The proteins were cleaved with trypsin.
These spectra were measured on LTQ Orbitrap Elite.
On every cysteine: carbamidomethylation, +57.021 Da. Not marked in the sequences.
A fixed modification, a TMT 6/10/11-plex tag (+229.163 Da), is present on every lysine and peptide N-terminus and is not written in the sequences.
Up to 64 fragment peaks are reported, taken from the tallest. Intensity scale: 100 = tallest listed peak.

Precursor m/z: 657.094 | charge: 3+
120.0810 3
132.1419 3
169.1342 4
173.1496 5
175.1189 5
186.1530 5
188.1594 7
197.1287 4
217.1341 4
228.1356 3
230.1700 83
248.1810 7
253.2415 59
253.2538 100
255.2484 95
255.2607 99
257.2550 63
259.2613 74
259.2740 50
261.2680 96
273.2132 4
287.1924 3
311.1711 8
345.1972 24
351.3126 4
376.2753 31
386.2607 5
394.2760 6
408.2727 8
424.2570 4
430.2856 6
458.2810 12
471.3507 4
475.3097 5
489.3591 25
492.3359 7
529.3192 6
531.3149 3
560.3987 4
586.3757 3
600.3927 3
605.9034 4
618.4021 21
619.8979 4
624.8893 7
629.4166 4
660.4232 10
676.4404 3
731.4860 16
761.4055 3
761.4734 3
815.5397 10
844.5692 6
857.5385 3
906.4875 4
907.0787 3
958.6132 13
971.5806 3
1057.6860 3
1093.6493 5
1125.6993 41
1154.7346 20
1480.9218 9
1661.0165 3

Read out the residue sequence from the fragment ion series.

The 3+ precursor ion, m/z 657.094, has neutral mass 1968.260 Da.

y ladder from the C-terminus, baseline water + proton = 19.018:
y1 376.2753: +357.2575 = K(+229.16)
y2 489.3591: +113.0838 = L/I
y3 618.4021: +129.0430 = E
y4 731.4860: +113.0839 = L/I
y5 844.5692: +113.0832 = L/I
y6 958.6132: +114.0440 = N
y7 1057.6860: +99.0728 = V
y8 1154.7346: +97.0486 = P
MH+ exceeds the last y ion by 814.53, corresponding to an open gap

Here is the b series, read from the N-terminus and starting from a proton (1.007):
b1 345.1972: +344.1899 = D with the terminal +229.16
b2 458.2810: +113.0838 = L/I
b3 815.5397: +357.2587 = K(+229.16)
b? 1125.6993: +310.1596 = an open gap
b? 1480.9218: +355.2225 = an open gap
Subtracting water and the last b ion from MH+: 470.34 = a mass that would fit K(+229.16) + L/I

DLKPVNLLEIK matches; calculated mass 1968.259 Da. Telling L from I takes more than these masses.

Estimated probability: 0.99
Peak labels: 230.1700 is whole tag, 311.1711 is internal-PVN, 345.1972 is b1+, 376.2753 is y1+, 408.2727 is b3++, 424.2570 is internal-PVNL, 430.2856 is a2+, 458.2810 is b2+, 471.3507 is y2-H2O+, 489.3591 is y2+, 600.3927 is y3-H2O+, 618.4021 is y3+, 619.8979 is b7++, 676.4404 is b8++, 731.4860 is y4+, 815.5397 is b3+, 844.5692 is y5+, 958.6132 is y6+, 1057.6860 is y7+, 1125.6993 is b6+, 1154.7346 is y8+, 1480.9218 is b9+